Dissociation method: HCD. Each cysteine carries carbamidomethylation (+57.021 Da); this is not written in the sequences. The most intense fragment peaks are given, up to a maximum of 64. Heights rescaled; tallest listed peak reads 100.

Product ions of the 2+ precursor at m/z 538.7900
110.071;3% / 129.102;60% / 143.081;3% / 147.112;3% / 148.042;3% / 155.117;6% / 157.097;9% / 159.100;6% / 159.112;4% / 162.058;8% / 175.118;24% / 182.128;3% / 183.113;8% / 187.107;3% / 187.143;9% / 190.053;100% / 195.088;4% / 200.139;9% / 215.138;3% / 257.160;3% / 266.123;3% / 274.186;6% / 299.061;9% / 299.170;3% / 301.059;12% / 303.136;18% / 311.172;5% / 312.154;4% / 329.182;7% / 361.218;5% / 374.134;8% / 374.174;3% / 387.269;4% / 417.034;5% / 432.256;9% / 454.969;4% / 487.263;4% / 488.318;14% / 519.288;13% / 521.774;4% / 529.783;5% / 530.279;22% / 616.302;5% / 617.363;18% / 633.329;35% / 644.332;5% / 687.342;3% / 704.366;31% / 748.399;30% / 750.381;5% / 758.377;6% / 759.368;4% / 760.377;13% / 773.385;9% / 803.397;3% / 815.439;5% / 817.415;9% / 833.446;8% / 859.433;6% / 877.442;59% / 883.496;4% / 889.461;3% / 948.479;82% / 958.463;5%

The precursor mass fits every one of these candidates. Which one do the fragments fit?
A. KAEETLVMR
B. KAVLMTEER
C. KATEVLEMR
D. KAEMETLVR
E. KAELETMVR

Answer: D
b and y ions matched in the spectrum: 6 for A, 4 for B, 4 for C, 11 for D and 8 for E.

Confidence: 0.99
Ions assigned: [(948.479, "y8"), (877.442, "y7"), (748.399, "y6"), (175.118, "y1"), (530.279, "precursor-NH3²⁺"), (617.363, "y5"), (488.318, "y4"), (200.139, "b2"), (183.113, "b2-NH3"), (329.182, "b3"), (274.186, "y2"), (859.433, "y7-H2O"), (311.172, "b3-H2O"), (529.783, "precursor-H2O²⁺"), (312.154, "b3-NH3"), (387.269, "y3"), (182.128, "b2-H2O"), (257.160, "y2-NH3"), (803.397, "b7")]